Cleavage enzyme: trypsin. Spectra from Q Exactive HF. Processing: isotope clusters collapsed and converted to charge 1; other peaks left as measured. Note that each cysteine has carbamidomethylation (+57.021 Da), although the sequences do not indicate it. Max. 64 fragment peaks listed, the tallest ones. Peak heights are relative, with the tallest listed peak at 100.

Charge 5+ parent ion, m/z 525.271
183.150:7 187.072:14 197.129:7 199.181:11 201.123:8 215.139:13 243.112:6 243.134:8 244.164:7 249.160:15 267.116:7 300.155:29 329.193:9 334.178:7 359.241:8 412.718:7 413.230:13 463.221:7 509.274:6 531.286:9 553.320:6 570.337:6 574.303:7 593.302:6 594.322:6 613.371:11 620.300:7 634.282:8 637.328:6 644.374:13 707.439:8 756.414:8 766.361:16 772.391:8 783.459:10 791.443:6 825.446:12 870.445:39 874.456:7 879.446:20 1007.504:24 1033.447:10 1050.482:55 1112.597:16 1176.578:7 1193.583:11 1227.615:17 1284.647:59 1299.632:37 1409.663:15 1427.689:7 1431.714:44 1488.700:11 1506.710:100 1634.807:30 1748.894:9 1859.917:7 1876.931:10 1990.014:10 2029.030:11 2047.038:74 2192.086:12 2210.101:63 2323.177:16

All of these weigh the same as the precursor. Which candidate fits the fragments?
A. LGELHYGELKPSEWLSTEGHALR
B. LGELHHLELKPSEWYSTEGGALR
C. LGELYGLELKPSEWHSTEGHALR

Answer C: LGELYGLELKPSEWHSTEGHALR. Matched b and y fragment ions: 8 for A, 4 for B and 15 for C.

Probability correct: 99%
Peak identities:
int. GE: 187.072
int. EL-CO: 215.139
int. EL: 243.134
b3: 300.155
int. LYG: 334.178
y3: 359.241
int. GELY: 463.221
y5: 553.320
y8: 870.445
y15(2+): 874.456
y9: 1007.504
y10: 1193.583
y12: 1409.663
y13-H2O: 1488.700
y13: 1506.710
y14: 1634.807
y16-NH3: 1859.917
y16: 1876.931
y17: 1990.014
y18-H2O: 2029.030
y18: 2047.038
y19-H2O: 2192.086
y19: 2210.101
y20: 2323.177